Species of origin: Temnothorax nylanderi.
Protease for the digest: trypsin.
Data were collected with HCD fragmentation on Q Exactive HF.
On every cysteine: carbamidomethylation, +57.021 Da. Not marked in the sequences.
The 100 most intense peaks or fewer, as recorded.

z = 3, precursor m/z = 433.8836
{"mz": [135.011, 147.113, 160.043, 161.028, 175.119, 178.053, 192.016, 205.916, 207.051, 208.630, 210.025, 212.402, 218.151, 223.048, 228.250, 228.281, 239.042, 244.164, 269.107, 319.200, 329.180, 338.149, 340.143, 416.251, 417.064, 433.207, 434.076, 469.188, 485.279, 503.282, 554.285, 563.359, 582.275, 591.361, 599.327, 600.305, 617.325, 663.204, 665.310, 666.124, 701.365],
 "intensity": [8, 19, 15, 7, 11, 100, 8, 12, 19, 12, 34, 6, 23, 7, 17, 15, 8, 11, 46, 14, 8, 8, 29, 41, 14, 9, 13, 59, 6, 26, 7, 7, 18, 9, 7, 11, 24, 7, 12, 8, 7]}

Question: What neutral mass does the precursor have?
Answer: Neutral mass: 1298.629 Da; formula: (m/z − 1.00728) × 3.

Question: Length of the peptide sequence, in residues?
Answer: Residue count: 12.

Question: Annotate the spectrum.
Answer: 147.11 y1 +K | 218.15 y2 +A | 319.20 y3 +T | 416.25 y4 +P | 208.63 y4 2+ | 503.28 y5 +S | 617.33 y6 +N | 269.11 b2 +MH | 340.14 b3 +A | 469.19 b4 +E | 582.28 b5 +I | 485.28 y5-H2O | 600.31 y6-NH3 | 665.31 b6-H2O | 329.18 internal ITN | 338.15 internal HAE

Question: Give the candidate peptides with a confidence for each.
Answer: MHAEITNSPTAK, 0.99